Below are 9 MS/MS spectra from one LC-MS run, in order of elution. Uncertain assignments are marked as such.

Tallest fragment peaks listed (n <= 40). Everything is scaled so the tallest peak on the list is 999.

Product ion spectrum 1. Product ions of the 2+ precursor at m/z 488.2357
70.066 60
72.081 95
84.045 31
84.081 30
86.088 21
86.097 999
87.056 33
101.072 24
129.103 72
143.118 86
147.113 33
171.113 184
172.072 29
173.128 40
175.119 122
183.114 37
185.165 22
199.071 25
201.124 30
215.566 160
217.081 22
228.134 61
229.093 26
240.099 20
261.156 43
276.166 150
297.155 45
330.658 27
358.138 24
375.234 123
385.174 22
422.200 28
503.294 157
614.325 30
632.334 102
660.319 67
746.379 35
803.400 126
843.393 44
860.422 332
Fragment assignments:
84.045: imm. E-H2O
84.081: imm. K-NH3
86.097: imm. L/I
87.056: a1
129.103: y1-H2O
147.113: y1
172.072: b2
229.093: b3
375.234: y3
422.200: y10-NH3++
614.325: y6-H2O
632.334: y6
746.379: y8
803.400: y9
843.393: y10-NH3
860.422: y10
Best hit: NGGGGAGELDK selected as M+1
Chance of being right: 90%

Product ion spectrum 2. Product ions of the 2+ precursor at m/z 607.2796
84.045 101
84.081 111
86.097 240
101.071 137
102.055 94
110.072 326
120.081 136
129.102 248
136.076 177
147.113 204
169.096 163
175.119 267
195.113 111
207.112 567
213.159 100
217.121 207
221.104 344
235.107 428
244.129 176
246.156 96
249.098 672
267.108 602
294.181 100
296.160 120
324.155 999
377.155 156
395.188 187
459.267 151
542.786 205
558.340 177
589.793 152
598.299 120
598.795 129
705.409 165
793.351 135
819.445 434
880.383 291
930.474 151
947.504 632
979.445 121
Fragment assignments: none
Best hit: unknown

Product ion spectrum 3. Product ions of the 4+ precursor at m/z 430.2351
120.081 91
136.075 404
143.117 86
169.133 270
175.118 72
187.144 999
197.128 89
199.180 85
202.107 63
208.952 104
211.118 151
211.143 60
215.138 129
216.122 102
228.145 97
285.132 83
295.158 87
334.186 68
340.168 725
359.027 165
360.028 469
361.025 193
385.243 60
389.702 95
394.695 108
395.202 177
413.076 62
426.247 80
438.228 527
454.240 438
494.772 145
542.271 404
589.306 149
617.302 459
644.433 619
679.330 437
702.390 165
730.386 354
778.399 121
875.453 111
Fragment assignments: none
Best hit: unidentified

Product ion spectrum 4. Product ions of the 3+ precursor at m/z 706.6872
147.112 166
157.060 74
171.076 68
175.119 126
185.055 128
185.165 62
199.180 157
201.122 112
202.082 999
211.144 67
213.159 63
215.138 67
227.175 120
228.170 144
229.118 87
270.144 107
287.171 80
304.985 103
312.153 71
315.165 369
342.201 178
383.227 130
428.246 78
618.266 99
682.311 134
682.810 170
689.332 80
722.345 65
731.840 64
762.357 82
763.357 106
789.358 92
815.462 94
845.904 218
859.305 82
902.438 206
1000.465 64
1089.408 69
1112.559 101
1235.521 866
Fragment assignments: none
Best hit: not identified

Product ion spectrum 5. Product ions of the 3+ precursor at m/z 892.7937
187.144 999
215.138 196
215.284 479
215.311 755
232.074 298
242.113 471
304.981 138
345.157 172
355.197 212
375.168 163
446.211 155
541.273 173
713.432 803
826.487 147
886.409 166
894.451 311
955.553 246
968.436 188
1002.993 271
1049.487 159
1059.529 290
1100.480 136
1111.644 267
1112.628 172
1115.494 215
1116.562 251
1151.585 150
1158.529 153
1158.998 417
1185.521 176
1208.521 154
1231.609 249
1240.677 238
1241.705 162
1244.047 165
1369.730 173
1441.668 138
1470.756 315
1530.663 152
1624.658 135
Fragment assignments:
187.144: a2
215.138: b2
232.074: int(C(cam)A)
345.157: int(IC(cam)A)
375.168: b3
446.211: b4
541.273: b5-H2O
713.432: y6
955.553: y8
1002.993: y17++
1059.529: y18++
1111.644: y10
1151.585: y20++
1231.609: y21++
1240.677: y11
1369.730: y12
1470.756: y13
Best hit: TIC(cam)AILENYQTEEGVE(me)VPEALKR
Chance of being right: 85%

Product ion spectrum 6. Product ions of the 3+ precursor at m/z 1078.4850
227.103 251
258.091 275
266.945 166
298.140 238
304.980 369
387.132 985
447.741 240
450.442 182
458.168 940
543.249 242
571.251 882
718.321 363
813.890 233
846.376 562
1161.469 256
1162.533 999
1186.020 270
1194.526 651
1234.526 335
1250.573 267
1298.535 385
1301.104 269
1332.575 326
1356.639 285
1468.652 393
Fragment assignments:
227.103: int(PE)
258.091: b2
298.140: int(PEA)
387.132: b3
458.168: b4
571.251: b5
718.321: b6
846.376: b7
1161.469: y9
1162.533: y21-CH4SO++
1186.020: y21-NH3++
1194.526: y21++
1298.535: y10
1468.652: y12
Best hit: C(cam)PEALFQPSFLGMESAGIHETC(cam)YNSIM(ox)K
Chance of being right: 90%

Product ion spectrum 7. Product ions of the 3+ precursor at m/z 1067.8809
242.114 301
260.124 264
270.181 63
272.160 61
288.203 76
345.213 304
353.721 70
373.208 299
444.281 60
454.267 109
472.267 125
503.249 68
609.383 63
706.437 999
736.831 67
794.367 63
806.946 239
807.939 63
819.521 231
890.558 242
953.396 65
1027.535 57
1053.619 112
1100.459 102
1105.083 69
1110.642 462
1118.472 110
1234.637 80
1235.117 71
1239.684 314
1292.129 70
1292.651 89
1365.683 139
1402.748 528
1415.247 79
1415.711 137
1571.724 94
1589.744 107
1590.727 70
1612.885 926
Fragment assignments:
242.114: b3-H2O
260.124: b3
270.181: int(GIV)
272.160: int(TGI)
288.203: y2
345.213: a4
353.721: y6++
373.208: b4
454.267: b5-H2O
503.249: int(PIYE)
609.383: y5
706.437: y6
736.831: b15-H2O++
806.946: y14++
819.521: y7
890.558: y8
1053.619: y9
1105.083: y20++
1110.642: y10
1234.637: y23++
1239.684: y11
1402.748: y12
1571.724: b16-H2O
1589.744: b16
1612.885: y14
Best hit: TTGIVFDSGDGVSH(ox)TVPIYEGYALPHAILR
Chance of being right: 65%

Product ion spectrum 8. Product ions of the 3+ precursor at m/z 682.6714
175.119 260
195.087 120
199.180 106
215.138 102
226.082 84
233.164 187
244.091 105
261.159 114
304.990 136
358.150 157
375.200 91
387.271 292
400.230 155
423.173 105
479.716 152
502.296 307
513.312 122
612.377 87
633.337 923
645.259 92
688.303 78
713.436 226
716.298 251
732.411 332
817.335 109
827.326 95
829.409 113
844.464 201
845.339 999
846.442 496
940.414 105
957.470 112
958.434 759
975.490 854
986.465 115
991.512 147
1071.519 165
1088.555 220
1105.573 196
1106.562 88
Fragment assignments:
175.119: y1
195.087: b2
226.082: int(EN-H2O)
244.091: int(EN)
358.150: b3
423.173: b8++
479.716: b9++
502.296: y4
633.337: y5
645.259: b6
688.303: a7
716.298: b7
732.411: y6
827.326: b8-H2O
845.339: b8
846.442: y7
940.414: b9-H2O
957.470: y8-H2O
958.434: b9
975.490: y8
986.465: y17-NH3++
1071.519: b10
Best hit: GHYTEGAELIENVMD(me)VVR
Chance of being right: 80%

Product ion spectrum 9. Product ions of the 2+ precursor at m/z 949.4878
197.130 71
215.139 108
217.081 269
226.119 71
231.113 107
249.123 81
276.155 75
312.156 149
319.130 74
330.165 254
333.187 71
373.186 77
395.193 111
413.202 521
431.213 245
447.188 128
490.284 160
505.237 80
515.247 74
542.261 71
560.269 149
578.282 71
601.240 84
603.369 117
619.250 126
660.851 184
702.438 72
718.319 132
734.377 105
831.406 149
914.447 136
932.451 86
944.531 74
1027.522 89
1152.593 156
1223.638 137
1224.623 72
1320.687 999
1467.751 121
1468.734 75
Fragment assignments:
197.130: int(LT-H2O)
215.139: int(LT)
217.081: b2
226.119: int(PAG)
231.113: int(TF-H2O)
249.123: int(TF)
312.156: b3-H2O
330.165: b3
373.186: int(FPAG)
413.202: b4-H2O
431.213: b4
490.284: y4
560.269: b5-H2O
578.282: b5
603.369: y5
619.250: int(PAGFMD)
660.851: y12++
702.438: y6
734.377: y13++
932.451: b9-H2O
1152.593: y10
1223.638: y11
1320.687: y12
1467.751: y13
Best hit: TDLTFPAGFMDVISIE(me)K
Chance of being right: 45%

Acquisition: Digestion protease: trypsin. Fragment spectra were generated by HCD and measured on Q Exactive HF-X.